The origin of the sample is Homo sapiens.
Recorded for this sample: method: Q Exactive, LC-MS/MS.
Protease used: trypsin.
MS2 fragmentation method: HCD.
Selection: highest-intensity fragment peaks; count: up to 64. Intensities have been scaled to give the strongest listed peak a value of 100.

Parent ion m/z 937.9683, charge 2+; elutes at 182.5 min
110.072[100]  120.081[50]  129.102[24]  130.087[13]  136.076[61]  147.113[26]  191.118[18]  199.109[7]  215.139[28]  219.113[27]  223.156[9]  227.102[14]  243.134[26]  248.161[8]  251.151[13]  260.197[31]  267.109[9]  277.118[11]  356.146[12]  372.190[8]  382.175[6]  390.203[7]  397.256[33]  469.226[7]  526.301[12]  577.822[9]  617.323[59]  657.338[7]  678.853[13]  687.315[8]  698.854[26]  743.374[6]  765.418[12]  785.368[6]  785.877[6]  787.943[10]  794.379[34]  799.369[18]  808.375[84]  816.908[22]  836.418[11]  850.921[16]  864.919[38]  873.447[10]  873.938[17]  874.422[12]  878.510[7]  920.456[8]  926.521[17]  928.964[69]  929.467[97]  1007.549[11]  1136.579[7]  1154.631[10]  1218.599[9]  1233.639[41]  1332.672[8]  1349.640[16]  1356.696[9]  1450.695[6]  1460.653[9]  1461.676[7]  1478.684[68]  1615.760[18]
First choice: ELFESDLDRIMEHIK (high)
Modifications: none; Elemental formula: C82H131N21O27S; Precursor error: -1.3 ppm; Explained intensity: 65%; Source protein: Dimethylglycine dehydrogenase, mitochondrial (DMGDH, Q9UI17); Location: 336-350; Organism: Homo sapiens; Neutral mass: 1873.922 Da; Residues whose order the peaks leave open: S5-D6, L7-D8, R9-I10
Fragment assignments: {"H immonium": 110.072, "F immonium": 120.081, "y1-H2O": 129.102, "y1-NH3": 130.087, "y1": 147.113, "a2": 215.139, "internal HI-CO": 223.156, "b2": 243.134, "internal HI": 251.151, "y2": 260.197, "internal EH": 267.109, "internal FE": 277.118, "b3-H2O": 372.190, "b3": 390.203, "y3": 397.256, "y4": 526.301, "y9 2+": 577.822, "y5": 657.338, "y11 2+": 678.853, "y12 2+": 743.374, "b13-H2O 2+": 799.369, "b13 2+": 808.375, "y13 2+": 816.908, "b14 2+": 864.919, "y14 2+": 873.447, "y7": 926.521, "p-H2O 2+": 928.964, "p-H2O 2+ M+1": 929.467, "y9": 1154.631, "b10": 1218.599, "b11": 1349.640, "y11": 1356.696, "a12": 1450.695, "b12": 1478.684}